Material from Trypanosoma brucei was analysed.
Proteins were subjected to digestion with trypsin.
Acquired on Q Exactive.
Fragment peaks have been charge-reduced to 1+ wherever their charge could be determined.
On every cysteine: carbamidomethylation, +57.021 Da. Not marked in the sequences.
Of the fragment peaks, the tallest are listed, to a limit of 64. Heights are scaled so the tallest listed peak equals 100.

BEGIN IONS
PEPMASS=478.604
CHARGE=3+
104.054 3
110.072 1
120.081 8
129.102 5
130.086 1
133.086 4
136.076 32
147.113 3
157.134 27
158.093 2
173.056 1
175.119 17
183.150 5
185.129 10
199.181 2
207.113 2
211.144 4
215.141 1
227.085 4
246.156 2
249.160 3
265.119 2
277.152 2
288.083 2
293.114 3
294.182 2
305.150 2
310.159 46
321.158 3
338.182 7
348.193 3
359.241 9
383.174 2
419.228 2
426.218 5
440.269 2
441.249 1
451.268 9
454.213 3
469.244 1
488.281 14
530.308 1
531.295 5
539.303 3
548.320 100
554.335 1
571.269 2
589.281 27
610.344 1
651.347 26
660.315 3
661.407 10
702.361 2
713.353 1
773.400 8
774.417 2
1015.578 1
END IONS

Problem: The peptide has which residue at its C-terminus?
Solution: Arginine, R.

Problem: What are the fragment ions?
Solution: 548.320 (y4); 136.076 (Imm-Y); 157.134 (a2); 589.281 (internal YAK[Biotin]); 175.119 (y1); 661.407 (y5); 185.129 (b2); 451.268 (y3); 773.400 (b5); 338.182 (y2); 183.150 (internal LP-CO); 531.295 (y4-NH3); 426.218 (internal AK[Biotin]); 211.144 (internal LP); 348.193 (b3); 321.158 (y2-NH3); 539.303 (internal AK[Biotin]L); 158.093 (y1-NH3); 419.228 (b4); 702.361 (internal IYAK[Biotin]); 1015.578 (y6); 530.308 (y4-H2O)

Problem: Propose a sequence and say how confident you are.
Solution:
#1 AIYAK[Biotin]LPLYR (confidence 90%)

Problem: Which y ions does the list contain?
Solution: y1, y2, y3, y4, y5 and y6.

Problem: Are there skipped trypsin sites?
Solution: Count: 0.